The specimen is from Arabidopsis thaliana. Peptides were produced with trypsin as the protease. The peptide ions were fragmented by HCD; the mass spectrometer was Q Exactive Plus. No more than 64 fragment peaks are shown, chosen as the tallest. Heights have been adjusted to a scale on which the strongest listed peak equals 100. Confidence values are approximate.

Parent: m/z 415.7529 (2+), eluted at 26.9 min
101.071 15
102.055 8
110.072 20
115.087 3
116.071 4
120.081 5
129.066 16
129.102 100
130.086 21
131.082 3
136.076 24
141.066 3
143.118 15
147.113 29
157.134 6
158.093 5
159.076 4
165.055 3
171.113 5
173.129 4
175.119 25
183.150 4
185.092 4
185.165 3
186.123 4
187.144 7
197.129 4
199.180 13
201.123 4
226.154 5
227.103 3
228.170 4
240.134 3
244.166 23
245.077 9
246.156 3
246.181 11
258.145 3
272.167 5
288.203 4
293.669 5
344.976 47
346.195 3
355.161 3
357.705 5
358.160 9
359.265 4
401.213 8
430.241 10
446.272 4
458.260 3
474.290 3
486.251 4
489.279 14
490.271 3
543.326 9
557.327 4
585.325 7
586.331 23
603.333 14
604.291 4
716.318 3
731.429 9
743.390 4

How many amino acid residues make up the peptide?
It contains 7 residues.

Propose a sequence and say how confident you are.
{"VKEDIVK": "99%"}

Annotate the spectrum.
y1 147.113
y2 246.181
y3 359.265
y4 474.290
y5 603.333
y6 731.429
b2 228.170
b5 585.325
y1-H2O 129.102
y1-NH3 130.086
y6-NH3++ 357.705
a5 557.327
Imm-E 102.055

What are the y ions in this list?
y1, y2, y3, y4, y5 and y6.

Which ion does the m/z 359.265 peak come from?
The peak at m/z 359.265 is the ion y3, which here means the last 3 residues (IVK), charge 1+.

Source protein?
Short-chain dehydrogenase TIC 32, chloroplastic (TIC32, A2RVM0), residues 69 to 75; the same sequence is also encoded elsewhere (other genes: 5).

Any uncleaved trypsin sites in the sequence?
1; cleavage was missed after K2.